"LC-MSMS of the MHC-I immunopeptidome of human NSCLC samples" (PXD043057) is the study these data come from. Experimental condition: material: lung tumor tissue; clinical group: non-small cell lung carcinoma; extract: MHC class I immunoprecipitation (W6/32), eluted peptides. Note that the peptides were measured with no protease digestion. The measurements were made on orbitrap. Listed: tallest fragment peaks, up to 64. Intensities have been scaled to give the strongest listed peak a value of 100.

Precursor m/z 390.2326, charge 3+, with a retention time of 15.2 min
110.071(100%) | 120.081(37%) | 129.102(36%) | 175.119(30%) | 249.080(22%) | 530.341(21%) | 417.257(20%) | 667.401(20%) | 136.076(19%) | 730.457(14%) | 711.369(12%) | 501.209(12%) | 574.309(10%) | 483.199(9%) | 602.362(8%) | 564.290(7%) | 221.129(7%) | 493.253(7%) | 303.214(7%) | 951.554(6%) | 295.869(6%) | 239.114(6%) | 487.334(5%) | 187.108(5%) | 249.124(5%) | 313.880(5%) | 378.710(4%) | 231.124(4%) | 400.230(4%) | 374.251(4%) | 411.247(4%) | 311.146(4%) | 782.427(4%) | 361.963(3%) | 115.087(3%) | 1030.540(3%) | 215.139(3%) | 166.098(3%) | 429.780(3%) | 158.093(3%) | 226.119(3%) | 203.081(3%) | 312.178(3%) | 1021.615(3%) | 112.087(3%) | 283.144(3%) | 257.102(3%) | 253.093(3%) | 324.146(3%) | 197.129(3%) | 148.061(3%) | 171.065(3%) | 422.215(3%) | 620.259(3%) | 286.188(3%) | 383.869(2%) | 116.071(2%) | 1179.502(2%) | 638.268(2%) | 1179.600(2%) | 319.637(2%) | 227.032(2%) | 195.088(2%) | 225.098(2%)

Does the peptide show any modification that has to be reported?
Negative.

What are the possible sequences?
- FYKKDLAKR: 0.99

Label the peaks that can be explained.
120.081 imm(F), 175.119 y1, 136.076 imm(Y), 730.457 y6, 602.362 y5, 303.214 y2, 487.334 y4, 374.251 y3, 429.780 y7²⁺, 158.093 y1-NH3, 1021.615 y8, 112.087 imm(R-NH3), 283.144 a2, 286.188 y2-NH3
Apparently also in the isolation window: HTFDHINKR, 3+, precursor 389.87. Ions: 239.114 b2, 417.257 y3, 501.209 b4, 530.341 y4, 638.268 b5, 667.401 y5, 782.427 y6, 1030.540 y8